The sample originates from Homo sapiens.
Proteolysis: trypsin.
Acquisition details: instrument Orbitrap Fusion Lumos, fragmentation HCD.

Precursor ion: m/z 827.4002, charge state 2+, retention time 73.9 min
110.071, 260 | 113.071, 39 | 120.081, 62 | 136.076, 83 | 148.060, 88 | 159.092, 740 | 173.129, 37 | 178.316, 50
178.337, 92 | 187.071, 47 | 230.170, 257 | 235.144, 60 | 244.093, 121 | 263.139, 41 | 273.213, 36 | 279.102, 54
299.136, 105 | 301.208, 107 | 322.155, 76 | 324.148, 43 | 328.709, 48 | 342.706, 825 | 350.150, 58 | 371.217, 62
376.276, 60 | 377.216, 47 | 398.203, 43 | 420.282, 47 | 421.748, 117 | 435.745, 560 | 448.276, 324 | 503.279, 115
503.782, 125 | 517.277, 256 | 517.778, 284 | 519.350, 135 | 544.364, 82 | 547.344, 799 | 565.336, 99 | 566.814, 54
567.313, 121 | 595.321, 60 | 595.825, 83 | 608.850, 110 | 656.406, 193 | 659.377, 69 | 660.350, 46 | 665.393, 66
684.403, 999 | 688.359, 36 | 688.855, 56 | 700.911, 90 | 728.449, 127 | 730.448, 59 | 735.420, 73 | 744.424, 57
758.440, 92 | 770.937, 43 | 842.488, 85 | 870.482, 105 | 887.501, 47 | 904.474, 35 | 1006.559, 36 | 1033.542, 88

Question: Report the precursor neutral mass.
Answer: The m/z less the proton mass (1.00728), all multiplied by 2, is 1652.786 Da.

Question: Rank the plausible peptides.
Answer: [+229.1629]-AFVHWYVGEGME (almost certain, 99%)

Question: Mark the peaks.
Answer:
m/z 148.06: y1+ +E
m/z 279.10: y2+ +M
m/z 301.21: b1+ +[+229.1629]-A
m/z 448.28: b2+ +F
m/z 547.34: b3+ +V
m/z 684.40: b4+ +H
m/z 870.48: b5+ +W
m/z 1033.54: b6+ +Y
m/z 517.28: b6++
m/z 566.81: b7++ +V
m/z 595.32: b8++ +G
m/z 688.36: b10++ +EG
m/z 273.21: a1+
m/z 420.28: a2+
m/z 519.35: a3+
m/z 656.41: a4+
m/z 842.49: a5+
m/z 187.07: int GE
m/z 235.14: int YV-CO
m/z 244.09: int GEG
m/z 263.14: int YV
m/z 322.16: int WY-CO
m/z 324.15: int HW
m/z 350.15: int WY
m/z 110.07: immonium H
m/z 120.08: immonium F
m/z 136.08: immonium Y
m/z 159.09: immonium W
m/z 230.17: cleaved tag
m/z 517.78: b6++ M+1
m/z 595.83: b8++ M+1
m/z 688.86: b10++ M+1

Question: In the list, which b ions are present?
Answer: b1, b2, b3, b4, b5, b6, b7, b8 and b10.

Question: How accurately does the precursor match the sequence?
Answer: The calculated m/z comes out at 827.4003, for an error of -0.1 ppm.

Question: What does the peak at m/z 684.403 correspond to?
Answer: m/z 684.403 is due to b4+, that is, the first 4 residues (AFVH), charge 1+.